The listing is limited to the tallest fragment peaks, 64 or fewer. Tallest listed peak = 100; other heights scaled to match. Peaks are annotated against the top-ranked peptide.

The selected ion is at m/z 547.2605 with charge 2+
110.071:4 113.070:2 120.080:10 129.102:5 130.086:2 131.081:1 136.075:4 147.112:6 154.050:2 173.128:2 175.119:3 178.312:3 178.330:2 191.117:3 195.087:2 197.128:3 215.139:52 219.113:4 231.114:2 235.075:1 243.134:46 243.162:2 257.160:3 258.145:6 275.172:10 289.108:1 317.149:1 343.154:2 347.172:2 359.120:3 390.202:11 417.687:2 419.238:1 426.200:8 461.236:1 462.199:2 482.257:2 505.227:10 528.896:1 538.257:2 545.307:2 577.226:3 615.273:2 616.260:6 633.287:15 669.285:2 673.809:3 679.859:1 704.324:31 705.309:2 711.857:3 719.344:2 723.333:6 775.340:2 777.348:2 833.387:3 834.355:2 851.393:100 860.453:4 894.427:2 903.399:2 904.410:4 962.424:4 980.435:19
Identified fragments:
m/z 147.112: y1 +K
m/z 275.172: y2 +Q
m/z 505.227: y4 +DD
m/z 633.287: y5 +Q
m/z 317.149: y5^2+
m/z 851.393: y7 +FA
m/z 426.200: y7^2+
m/z 980.435: y8 +E
m/z 243.134: b2 +LE
m/z 390.202: b3 +F
m/z 461.236: b4 +A
m/z 704.324: b6 +QD
m/z 129.102: y1-H2O
m/z 130.086: y1-NH3
m/z 257.160: y2-H2O
m/z 258.145: y2-NH3
m/z 615.273: y5-H2O
m/z 616.260: y5-NH3
m/z 833.387: y7-H2O
m/z 834.355: y7-NH3
m/z 417.687: y7-NH3^2+
m/z 962.424: y8-H2O
m/z 215.139: a2
m/z 538.257: p-H2O^2+
m/z 191.117: internal FA-CO
m/z 219.113: internal FA
m/z 347.172: internal FAQ
m/z 359.120: internal QDD
m/z 462.199: internal FAQD
m/z 120.080: immonium F
Sequence: LEFAQDDQK
How sure: 99%
Mods: none
Elemental formula: C47H72N12O18
Calculated mass: 1092.5088 Da
Error: -2.1 ppm
Intensity explained: 82%
Cleavages seen: 8 of 8
Observed mass: 1092.506 Da

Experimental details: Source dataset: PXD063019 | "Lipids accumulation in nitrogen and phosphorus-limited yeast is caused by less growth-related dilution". The study's record names Yarrowia lipolytica and Rhodotorula toruloides. Proteolytic enzyme: trypsin. Ions fragmented via HCD.